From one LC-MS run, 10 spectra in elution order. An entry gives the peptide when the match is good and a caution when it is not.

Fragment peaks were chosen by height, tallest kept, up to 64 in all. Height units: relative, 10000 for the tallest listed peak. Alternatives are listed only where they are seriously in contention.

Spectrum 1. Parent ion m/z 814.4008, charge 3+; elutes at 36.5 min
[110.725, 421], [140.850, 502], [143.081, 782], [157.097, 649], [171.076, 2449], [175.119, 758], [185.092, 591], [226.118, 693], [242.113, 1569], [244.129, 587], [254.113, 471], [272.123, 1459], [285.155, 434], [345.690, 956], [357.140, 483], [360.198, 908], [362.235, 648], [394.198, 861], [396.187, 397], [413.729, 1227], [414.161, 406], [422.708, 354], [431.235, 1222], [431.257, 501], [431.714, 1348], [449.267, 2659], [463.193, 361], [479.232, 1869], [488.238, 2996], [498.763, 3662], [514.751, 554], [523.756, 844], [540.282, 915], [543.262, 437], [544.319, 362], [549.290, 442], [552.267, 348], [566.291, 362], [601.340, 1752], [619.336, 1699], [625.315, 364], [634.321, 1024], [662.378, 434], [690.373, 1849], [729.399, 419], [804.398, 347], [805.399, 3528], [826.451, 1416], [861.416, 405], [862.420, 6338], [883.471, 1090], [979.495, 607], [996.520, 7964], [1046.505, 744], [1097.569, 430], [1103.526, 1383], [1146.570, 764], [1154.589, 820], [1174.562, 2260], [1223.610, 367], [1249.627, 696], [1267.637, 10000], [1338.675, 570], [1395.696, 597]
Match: (tmtpro)-GSP(ox)GADGP(ox)AGAP(ox)GTP(ox)GPQGIAGQR
Confidence: 0.75
Close rivals: nothing close
Peak annotations:
ion	m/z
y1	175.119
y3	360.198
y4	431.235
y5	544.319
y6	601.340
y7	729.399
y8	826.451
y8++	413.729
y9	883.471
y10	996.520
y10++	498.763
y11	1097.569
y11++	549.290
y12	1154.589
y13	1267.637
y13++	634.321
y14	1338.675
y15	1395.696
b1	362.235
b2	449.267
b4	619.336
b5	690.373
b6	805.399
b7	862.420
b9	1046.505
b10	1103.526
b11	1174.562
y10-NH3	979.495
y11-H2O++	540.282
y13-H2O	1249.627
y13-H2O++	625.315
b2-H2O	431.257
a5	662.378
a11	1146.570
internal P(ox)G-CO	143.081
internal P(ox)A-CO	157.097
internal P(ox)G	171.076
internal P(ox)A	185.092
internal PQ	226.118
internal P(ox)GA	242.113
internal P(ox)GT-H2O	254.113
internal P(ox)GT	272.123
internal P(ox)GAD	357.140
internal P(ox)GPQ	396.187
internal P(ox)GADG	414.161
internal P(ox)GPQGI	566.291

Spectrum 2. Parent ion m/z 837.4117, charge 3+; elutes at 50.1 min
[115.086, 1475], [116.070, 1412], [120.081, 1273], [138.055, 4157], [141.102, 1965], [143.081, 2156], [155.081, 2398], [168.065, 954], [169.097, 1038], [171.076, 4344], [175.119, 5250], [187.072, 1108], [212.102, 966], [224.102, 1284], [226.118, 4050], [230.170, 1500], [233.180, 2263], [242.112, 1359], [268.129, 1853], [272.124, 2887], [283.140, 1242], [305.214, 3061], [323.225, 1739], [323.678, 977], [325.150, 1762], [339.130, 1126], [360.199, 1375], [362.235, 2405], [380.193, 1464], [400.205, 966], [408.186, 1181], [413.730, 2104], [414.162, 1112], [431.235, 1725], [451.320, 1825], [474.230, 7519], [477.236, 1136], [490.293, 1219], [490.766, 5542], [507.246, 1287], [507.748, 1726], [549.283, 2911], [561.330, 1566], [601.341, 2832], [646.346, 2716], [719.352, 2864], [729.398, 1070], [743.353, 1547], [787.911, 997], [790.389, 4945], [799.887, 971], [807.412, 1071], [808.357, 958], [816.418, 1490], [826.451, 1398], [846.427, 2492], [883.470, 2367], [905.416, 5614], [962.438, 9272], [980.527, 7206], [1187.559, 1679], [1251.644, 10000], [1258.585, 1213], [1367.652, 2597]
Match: (tmtpro)-GEPGDDGPSGAEGPPGPQGLAGQR with an M+3 precursor
Confidence: 0.90
Close rivals: nothing close
Peak annotations:
ion	m/z
y1	175.119
y3	360.199
y4	431.235
y6	601.341
y7	729.398
y8	826.451
y8++	413.730
y9	883.470
y10	980.527
y10++	490.766
b1	362.235
internal GPS-H2O	224.102
internal GPS	242.112
internal GPQ	283.140
internal PGPQ	380.193
tag ion	305.214

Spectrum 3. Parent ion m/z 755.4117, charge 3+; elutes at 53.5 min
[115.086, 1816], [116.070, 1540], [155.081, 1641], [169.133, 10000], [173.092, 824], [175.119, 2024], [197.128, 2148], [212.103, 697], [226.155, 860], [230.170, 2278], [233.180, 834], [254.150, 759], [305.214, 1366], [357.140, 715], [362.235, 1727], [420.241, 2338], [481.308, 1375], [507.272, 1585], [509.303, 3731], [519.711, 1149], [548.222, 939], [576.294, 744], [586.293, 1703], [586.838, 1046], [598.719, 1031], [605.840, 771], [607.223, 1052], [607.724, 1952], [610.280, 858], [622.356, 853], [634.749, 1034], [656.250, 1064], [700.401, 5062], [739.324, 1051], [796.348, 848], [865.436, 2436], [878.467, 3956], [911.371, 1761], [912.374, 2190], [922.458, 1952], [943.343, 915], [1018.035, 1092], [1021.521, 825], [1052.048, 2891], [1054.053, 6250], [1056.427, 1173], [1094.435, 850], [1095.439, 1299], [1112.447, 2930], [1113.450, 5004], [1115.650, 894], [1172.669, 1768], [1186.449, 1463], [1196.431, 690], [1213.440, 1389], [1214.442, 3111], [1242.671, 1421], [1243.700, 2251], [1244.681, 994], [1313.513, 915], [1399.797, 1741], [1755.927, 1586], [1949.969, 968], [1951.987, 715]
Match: (tmtpro)-GFP(ox)GADGVAGPK(tmtpro)GPAGER
Confidence: 0.65
Close rivals: nothing close
Peak annotations:
ion	m/z
y1	175.119
y6	586.293
y8	1115.650
y9	1172.669
y9++	586.838
y10	1243.700
y12	1399.797
y12++	700.401
y16	1755.927
y16++	878.467
b1	362.235
b2	509.303
b3	622.356
b6	865.436
b7	922.458
b8	1021.521
a2	481.308
internal P(ox)GAD	357.140
tag ion	305.214

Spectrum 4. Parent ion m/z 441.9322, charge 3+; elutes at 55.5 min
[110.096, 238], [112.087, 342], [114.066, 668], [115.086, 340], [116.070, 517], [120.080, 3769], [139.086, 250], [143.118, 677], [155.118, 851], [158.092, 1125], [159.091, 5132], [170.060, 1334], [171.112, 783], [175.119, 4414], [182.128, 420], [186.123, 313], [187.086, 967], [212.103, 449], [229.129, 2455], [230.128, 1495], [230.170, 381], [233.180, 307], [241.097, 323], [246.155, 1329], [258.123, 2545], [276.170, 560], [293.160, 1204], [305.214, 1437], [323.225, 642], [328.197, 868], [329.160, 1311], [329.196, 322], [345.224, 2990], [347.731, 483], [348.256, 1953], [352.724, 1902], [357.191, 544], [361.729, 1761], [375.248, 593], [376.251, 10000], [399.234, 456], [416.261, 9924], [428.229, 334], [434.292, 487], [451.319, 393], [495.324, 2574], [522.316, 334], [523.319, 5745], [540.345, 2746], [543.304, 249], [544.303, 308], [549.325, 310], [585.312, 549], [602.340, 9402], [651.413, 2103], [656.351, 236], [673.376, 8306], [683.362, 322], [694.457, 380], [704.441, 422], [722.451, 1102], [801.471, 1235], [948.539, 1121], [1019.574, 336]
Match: AFK(tmtpro)AWAVAR
Confidence: 0.99
Close rivals: nothing close
Peak annotations:
ion	m/z
y1	175.119
y2	246.155
y3	345.224
y4	416.261
y5	602.340
y6	673.376
b3	651.413
b4	722.451
b4++	361.729
y1-NH3	158.092
y2-NH3	229.129
y3-NH3	328.197
y4-NH3	399.234
y5-NH3	585.312
y5-NH3++	293.160
y6-NH3	656.351
b4-H2O	704.441
b4-H2O++	352.724
a4	694.457
internal AV-CO	143.118
internal AV	171.112
internal AW-CO	230.128
internal AW	258.123
internal AWA	329.160
internal WAV	357.191
internal AWAV	428.229
Imm-R-NH3	112.087
Imm-F	120.080
Imm-W	159.091
tag ion	305.214

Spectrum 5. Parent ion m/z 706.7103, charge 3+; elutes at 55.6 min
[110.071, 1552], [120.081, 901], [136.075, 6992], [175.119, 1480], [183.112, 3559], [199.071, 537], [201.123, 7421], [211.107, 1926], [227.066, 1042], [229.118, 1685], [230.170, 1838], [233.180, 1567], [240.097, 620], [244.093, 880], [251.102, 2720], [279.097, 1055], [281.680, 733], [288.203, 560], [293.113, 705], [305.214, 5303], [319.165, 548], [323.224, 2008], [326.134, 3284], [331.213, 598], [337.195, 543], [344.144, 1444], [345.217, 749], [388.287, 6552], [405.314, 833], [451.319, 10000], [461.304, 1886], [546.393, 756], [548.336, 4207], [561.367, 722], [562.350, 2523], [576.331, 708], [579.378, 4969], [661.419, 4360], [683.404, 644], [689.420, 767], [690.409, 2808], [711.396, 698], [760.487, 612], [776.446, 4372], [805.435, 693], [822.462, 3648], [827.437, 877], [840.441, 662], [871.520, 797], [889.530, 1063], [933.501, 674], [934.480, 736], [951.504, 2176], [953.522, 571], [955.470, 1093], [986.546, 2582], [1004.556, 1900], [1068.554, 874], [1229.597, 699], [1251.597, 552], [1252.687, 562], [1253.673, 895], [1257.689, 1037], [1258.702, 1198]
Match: EVDLK(tmtpro)DYEDQQK(tmtpro)
Confidence: 0.99
Close rivals: nothing close
Peak annotations:
ion	m/z
y1	451.319
y2	579.378
y4	822.462
y5	951.504
y7	1229.597
b2	229.118
b3	344.144
b5	889.530
b6	1004.556
y2-H2O	561.367
y2-NH3	562.350
y2-NH3++	281.680
y3-H2O	689.420
y3-NH3	690.409
y4-NH3	805.435
y5-H2O	933.501
y5-NH3	934.480
b2-H2O	211.107
b3-H2O	326.134
b5-H2O	871.520
b6-H2O	986.546
a2	201.123
internal DQ	244.093
internal DY-CO	251.102
internal DY	279.097
internal YE	293.113
internal LK(tmtpro)	546.393
internal K(tmtpro)D	548.336
internal DLK(tmtpro)	661.419
internal K(tmtpro)DY	711.396
internal VDLK(tmtpro)	760.487
internal DLK(tmtpro)D	776.446
internal K(tmtpro)DYE	840.441
Imm-Y	136.075
tag ion	305.214

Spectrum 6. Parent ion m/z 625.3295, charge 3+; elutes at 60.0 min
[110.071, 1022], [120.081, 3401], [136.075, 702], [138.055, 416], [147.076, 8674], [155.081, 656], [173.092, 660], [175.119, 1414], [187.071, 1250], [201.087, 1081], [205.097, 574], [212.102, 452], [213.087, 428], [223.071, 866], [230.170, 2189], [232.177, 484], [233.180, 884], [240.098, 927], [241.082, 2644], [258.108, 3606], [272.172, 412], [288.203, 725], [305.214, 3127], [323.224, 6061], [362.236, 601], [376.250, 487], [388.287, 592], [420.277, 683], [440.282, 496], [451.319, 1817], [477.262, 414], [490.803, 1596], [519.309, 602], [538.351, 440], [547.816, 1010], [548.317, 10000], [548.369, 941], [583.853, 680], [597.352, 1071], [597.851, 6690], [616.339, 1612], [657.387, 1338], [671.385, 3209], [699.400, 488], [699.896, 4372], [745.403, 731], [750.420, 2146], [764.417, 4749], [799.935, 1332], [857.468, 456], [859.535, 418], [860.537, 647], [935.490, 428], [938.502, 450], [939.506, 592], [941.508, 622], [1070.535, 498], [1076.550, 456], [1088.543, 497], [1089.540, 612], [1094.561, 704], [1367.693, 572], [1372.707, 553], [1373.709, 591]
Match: (tmtpro)-K(tmtpro)QN(deam)DVFGEAEQ
Confidence: 0.60
Close rivals: (tmtpro)-K(tmtpro)Q(deam)NDVFGEAEQ [0.40]
The doubt is over which residue is modified.
Peak annotations, taking the likeliest candidate:
ion	m/z
y1	147.076
b3++	490.803
b4++	548.317
b5++	597.851
b6++	671.385
b7++	699.896
b8++	764.417
b9++	799.935
y2-H2O	258.108
internal EA-CO	173.092
internal GE	187.071
internal EA	201.087
internal FG	205.097
Imm-F	120.081
tag ion	305.214

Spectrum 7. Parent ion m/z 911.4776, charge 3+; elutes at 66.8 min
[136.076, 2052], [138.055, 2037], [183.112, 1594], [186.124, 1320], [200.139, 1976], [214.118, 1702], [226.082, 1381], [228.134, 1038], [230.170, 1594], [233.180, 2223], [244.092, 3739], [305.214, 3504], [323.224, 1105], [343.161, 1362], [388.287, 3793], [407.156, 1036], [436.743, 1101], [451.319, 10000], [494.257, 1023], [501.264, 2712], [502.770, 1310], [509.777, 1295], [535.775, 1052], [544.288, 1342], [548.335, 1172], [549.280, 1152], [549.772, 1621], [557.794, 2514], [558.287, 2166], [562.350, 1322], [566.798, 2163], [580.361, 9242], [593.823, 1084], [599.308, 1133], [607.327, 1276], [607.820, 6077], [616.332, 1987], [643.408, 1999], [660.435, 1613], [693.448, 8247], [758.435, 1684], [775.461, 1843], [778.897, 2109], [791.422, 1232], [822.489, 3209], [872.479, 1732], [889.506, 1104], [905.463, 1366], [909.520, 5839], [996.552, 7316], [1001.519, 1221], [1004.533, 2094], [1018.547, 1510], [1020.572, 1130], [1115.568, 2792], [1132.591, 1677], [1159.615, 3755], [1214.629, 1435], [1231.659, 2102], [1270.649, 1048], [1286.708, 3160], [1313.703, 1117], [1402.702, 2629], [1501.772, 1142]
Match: QVK(tmtpro)DNENVVNEYSSELEK(tmtpro)
Confidence: 0.99
Close rivals: nothing close
Peak annotations:
ion	m/z
y1	451.319
y2	580.361
y3	693.448
y4	822.489
y5	909.520
y6	996.552
y7	1159.615
y9	1402.702
y10	1501.772
b2	228.134
b3	660.435
b4	775.461
b5	889.506
b6	1018.547
b6++	509.777
b7	1132.591
b7++	566.798
b8	1231.659
b8++	616.332
y2-H2O	562.350
y8-H2O	1270.649
b3-NH3	643.408
b4-NH3	758.435
b5-NH3	872.479
b5-NH3++	436.743
b6-NH3	1001.519
b6-NH3++	501.264
b7-NH3	1115.568
b7-H2O++	557.794
b7-NH3++	558.287
b8-NH3	1214.629
b8-H2O++	607.327
b8-NH3++	607.820
b9-NH3	1313.703
b11-NH3++	778.897
a2	200.139
internal NV-CO	186.124
internal NV	214.118
internal NE-H2O	226.082
internal NE	244.092
internal ENV	343.161
internal NEY	407.156
internal K(tmtpro)D	548.335
internal K(tmtpro)DNE	791.422
Imm-Y	136.076
tag ion	305.214

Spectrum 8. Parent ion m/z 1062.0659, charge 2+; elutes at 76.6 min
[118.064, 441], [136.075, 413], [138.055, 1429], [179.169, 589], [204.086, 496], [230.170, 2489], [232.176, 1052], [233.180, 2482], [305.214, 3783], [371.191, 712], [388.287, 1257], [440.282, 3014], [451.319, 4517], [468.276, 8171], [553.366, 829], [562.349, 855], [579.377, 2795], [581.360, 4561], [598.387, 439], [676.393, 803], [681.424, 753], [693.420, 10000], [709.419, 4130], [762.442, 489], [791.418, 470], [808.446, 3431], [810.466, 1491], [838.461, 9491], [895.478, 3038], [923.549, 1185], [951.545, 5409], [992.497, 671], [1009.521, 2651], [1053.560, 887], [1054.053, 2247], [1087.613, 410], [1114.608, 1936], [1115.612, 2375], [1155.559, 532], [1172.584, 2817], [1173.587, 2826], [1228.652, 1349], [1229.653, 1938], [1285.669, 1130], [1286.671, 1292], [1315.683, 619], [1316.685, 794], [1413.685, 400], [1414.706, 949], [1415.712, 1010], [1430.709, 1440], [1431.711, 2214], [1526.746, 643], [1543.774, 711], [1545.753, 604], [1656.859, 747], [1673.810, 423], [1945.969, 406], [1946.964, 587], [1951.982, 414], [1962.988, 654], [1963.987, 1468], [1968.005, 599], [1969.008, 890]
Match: (tmtpro)-YLQEIYNSN(deam)NQK(tmtpro)
Confidence: 0.99
Close rivals: nothing close
Peak annotations:
ion	m/z
y1	451.319
y2	579.377
y3	693.420
y4	808.446
y5	895.478
y6	1009.521
y7	1172.584
y8	1285.669
y9	1414.706
b1	468.276
b2	581.360
b3	709.419
b4	838.461
b5	951.545
b6	1114.608
b7	1228.652
b8	1315.683
b9	1430.709
y2-NH3	562.349
y3-NH3	676.393
y4-NH3	791.418
y6-NH3	992.497
y7-NH3	1155.559
b9-NH3	1413.685
b10-H2O	1526.746
a1	440.282
a2	553.366
a3	681.424
a4	810.466
a5	923.549
parent-NH3++	1053.560
internal LQE	371.191
Imm-Y	136.075
tag ion	305.214
b6 iso1	1115.612
y7 iso1	1173.587
b7 iso1	1229.653
y8 iso1	1286.671
b8 iso1	1316.685
y9 iso1	1415.712
b9 iso1	1431.711

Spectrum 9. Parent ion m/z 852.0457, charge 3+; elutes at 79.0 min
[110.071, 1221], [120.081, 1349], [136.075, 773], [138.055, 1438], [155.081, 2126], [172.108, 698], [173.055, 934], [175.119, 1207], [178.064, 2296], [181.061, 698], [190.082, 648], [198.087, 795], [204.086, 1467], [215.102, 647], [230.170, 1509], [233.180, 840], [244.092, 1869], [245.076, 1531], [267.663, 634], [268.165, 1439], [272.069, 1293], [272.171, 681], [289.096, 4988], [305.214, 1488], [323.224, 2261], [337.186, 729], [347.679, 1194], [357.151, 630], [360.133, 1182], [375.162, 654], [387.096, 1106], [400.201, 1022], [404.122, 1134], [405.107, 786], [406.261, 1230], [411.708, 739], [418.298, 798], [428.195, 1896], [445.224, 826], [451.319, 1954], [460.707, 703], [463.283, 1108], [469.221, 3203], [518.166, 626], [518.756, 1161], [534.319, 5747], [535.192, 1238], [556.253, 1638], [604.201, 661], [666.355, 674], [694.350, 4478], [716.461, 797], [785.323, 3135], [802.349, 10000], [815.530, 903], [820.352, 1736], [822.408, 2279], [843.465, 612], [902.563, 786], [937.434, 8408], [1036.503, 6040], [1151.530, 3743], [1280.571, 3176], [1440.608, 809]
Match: (tmtpro)-TGAC(cam)QDVDEC(cam)QAIPGLC(cam)QGGN
Confidence: 0.95
Close rivals: nothing close
Peak annotations:
ion	m/z
y2	190.082
y4	375.162
y5	535.192
y8	802.349
b1	406.261
b2	463.283
b3	534.319
b4	694.350
b5	822.408
b6	937.434
b7	1036.503
b8	1151.530
b9	1280.571
b10	1440.608
y2-NH3	173.055
y4-H2O	357.151
y5-NH3	518.166
y8-NH3	785.323
a4	666.355
internal PG	155.081
internal DV	215.102
internal QD	244.092
internal DE	245.076
internal IPG	268.165
internal C(cam)Q	289.096
internal AC(cam)Q	360.133
internal DEC(cam)-H2O	387.096
internal C(cam)QD	404.122
internal DEC(cam)	405.107
internal PGLC(cam)	428.195
internal PGLC(cam)Q	556.253
tag ion	305.214

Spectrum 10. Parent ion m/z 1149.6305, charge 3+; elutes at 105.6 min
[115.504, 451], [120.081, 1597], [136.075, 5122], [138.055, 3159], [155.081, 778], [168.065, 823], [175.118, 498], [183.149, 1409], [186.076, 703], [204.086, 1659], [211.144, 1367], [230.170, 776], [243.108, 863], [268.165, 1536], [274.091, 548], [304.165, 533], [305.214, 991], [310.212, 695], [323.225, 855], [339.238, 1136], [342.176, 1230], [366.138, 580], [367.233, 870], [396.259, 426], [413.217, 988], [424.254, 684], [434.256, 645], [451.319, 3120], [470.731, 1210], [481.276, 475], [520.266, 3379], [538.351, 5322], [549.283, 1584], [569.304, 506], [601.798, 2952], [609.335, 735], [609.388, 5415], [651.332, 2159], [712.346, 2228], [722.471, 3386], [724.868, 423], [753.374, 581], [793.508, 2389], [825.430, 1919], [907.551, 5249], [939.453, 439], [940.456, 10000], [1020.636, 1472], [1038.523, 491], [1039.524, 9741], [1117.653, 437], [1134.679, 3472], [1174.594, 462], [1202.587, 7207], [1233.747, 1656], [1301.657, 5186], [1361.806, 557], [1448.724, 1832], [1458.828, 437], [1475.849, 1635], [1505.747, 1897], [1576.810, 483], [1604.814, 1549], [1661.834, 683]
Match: (tmtpro)-EDYLDVYVFGVGPLVNQVNINALASK(tmtpro) with an M+1 precursor
Confidence: 0.99
Close rivals: nothing close
Peak annotations:
ion	m/z
y1	451.319
y2	538.351
y3	609.388
y4	722.471
y5	793.508
y6	907.551
y7	1020.636
y8	1134.679
y9	1233.747
y10	1361.806
y11	1475.849
b1	434.256
b2	549.283
b3	712.346
b4	825.430
b5	940.456
b6	1039.524
b7	1202.587
b8	1301.657
b9	1448.724
b10	1505.747
b11	1604.814
b12	1661.834
y8-NH3	1117.653
y11-NH3	1458.828
a7	1174.594
a11	1576.810
internal GP	155.081
internal PL-CO	183.149
internal PL	211.144
internal NQ	243.108
internal GPL	268.165
internal VFG	304.165
internal PLV	310.212
internal VNQ	342.176
internal VGPL	367.233
internal NINA	413.217
internal PLVN	424.254
Imm-F	120.081
Imm-Y	136.075
tag ion	305.214

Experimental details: Species of origin: Homo sapiens. The protease used was trypsin. Acquisition details: instrument Orbitrap Exploris 480, fragmentation HCD.